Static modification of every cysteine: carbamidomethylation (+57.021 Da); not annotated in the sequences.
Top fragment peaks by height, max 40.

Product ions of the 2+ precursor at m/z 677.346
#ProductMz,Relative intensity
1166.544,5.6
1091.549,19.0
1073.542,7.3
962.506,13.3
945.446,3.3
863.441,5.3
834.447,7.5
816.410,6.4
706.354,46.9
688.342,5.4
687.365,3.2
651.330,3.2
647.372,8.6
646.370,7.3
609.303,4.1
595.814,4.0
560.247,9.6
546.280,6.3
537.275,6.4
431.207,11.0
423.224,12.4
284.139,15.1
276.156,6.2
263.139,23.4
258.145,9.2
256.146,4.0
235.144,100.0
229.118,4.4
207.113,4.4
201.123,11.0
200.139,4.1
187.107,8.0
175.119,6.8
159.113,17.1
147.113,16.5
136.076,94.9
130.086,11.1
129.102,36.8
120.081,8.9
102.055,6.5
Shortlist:
1. YVEGAKPWFEK: 0.99
Share of listed intensity explained: 86% | Bond coverage: 9 of 10 | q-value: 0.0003 | Observed mass: 1352.677 Da | Order not shown by the fragments: G4-A5
Peak labels:
102.06 → imm E
120.08 → imm F
129.10 → y1-H2O+
130.09 → y1-NH3+
136.08 → imm Y
147.11 → y1+
200.14 → int(AK)
201.12 → int(VE-CO)
229.12 → int(VE)
235.14 → a2+
256.15 → int(PW-CO)
258.15 → y2-H2O+
263.14 → b2+
276.16 → y2+
284.14 → int(PW)
423.22 → y3+
431.21 → int(PWF)
537.28 → y9-H2O++
546.28 → y9++
560.25 → int(PWFE)
595.81 → y10++
609.30 → y4+
688.34 → y5-H2O+
706.35 → y5+
834.45 → y6+
962.51 → y8+
1073.54 → y9-H2O+
1091.55 → y9+

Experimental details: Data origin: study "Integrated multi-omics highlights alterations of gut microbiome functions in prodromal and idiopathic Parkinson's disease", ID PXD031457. Experimental condition: organism: human gut metagenome; material: feces. The proteins underwent trypsin digestion. MS used: Q Exactive HF.